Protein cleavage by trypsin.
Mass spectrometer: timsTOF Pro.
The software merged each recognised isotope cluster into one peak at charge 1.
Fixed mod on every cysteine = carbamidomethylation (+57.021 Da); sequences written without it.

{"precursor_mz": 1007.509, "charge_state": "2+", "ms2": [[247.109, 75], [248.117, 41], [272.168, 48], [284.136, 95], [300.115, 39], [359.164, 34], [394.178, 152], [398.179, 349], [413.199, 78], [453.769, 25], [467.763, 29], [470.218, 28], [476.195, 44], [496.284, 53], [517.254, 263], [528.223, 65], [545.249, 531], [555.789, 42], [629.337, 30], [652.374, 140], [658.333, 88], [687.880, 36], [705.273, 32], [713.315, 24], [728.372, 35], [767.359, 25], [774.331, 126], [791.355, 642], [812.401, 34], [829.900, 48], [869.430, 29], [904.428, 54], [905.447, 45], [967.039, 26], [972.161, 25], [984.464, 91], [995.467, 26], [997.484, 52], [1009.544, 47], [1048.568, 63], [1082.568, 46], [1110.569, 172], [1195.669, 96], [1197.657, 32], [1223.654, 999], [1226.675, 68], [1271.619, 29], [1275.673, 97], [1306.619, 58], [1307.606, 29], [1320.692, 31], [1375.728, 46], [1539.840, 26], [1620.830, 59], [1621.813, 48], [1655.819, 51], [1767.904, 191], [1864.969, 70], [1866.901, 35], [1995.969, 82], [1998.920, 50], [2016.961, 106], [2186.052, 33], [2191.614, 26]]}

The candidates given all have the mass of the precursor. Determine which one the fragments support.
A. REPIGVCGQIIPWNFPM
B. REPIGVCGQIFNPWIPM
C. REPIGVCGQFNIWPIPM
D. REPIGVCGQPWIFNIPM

The answer is A. Number of matched b and y ions: 16 for A, 11 for B, 8 for C and 8 for D.

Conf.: confident
Assignments: 247.109 is y2, 394.178 is y3, 791.355 is y6, 904.428 is y7, 496.284 is b4, 652.374 is b6, 812.401 is b7, 869.430 is b8, 997.484 is b9, 1110.569 is b10, 555.789 is b10++, 1223.654 is b11, 1320.692 is b12, 1620.830 is b14, 1767.904 is b15, 1864.969 is b16, 774.331 is y6-NH3, 1082.568 is a10, 284.136 is int. PW, 398.179 is int. PWN, 545.249 is int. PWNF